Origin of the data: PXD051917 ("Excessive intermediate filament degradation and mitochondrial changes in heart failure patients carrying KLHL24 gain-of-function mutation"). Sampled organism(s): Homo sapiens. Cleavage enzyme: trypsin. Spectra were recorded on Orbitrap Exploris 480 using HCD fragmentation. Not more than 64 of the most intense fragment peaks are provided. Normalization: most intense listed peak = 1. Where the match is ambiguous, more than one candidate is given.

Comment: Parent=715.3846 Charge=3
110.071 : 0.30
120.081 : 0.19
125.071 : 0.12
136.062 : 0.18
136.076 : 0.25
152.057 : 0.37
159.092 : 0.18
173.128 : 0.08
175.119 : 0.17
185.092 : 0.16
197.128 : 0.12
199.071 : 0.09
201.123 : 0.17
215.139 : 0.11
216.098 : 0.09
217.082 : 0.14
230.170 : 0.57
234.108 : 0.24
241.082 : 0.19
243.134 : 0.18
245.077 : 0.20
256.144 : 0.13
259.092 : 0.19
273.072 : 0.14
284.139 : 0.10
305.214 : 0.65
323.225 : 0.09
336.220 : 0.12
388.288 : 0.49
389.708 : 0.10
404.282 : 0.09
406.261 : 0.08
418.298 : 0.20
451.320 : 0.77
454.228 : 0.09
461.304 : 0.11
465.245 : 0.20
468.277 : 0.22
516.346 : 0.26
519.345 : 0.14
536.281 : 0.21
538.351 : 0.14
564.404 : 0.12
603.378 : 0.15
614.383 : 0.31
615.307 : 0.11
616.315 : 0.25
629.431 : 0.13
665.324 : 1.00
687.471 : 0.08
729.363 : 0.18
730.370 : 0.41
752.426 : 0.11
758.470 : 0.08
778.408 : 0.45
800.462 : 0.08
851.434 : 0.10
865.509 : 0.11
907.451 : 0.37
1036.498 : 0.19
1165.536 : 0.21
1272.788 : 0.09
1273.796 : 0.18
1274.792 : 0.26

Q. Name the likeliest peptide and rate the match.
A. (tmtpro)-C(cam)AELEEELK(tmtpro)TVTN
Probability: 0.99
Lower-ranked matches: none in contention

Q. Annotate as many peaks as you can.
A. y2-H2O 216.098, y2-NH3 217.082, y2 234.108, intact tag 305.214, b1 465.245, b2 536.281, b3 665.324, b4 778.408, b5 907.451, b6 1036.498, b7 1165.536

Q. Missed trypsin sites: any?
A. 1 skipped, after K9.

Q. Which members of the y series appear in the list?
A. y2.

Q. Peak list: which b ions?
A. b1, b2, b3, b4, b5, b6 and b7.